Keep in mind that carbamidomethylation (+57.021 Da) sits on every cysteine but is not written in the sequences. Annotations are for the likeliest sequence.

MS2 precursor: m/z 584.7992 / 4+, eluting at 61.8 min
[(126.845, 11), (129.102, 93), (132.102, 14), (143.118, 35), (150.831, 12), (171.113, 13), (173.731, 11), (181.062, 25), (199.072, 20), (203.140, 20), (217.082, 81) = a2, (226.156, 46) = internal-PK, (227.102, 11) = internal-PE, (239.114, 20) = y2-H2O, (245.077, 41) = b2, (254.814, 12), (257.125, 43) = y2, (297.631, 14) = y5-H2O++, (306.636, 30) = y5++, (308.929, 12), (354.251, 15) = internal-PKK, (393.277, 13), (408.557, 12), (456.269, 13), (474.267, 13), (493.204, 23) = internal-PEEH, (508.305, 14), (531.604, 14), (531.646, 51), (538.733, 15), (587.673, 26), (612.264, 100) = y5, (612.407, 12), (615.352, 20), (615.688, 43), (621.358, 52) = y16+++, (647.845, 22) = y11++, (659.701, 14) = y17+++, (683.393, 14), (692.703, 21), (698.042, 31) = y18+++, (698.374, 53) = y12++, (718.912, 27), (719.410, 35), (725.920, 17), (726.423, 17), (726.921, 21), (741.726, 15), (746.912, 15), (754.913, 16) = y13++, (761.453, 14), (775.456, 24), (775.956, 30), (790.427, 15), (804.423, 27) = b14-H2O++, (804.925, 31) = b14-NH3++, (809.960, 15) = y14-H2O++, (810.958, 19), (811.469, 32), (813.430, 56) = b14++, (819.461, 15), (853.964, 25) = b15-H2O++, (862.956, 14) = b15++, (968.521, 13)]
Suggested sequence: DEDDPKKITLRLNSVPEEHT
Confidence: strong
Runners-up: n/a
PTMs: none; Formula: C99H162N28O37; Error: +0.9 ppm; Explained intensity: 47%; Bond coverage: 9 of 19; Precursor neutral mass: 2335.168 Da; Order not shown by the fragments: D1-E2, P5-K7, L10-S14, P16-E18, H19-T20

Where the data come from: Digestion: Asp-N. The peptide ions were fragmented by HCD; the mass spectrometer was Orbitrap Exploris 480.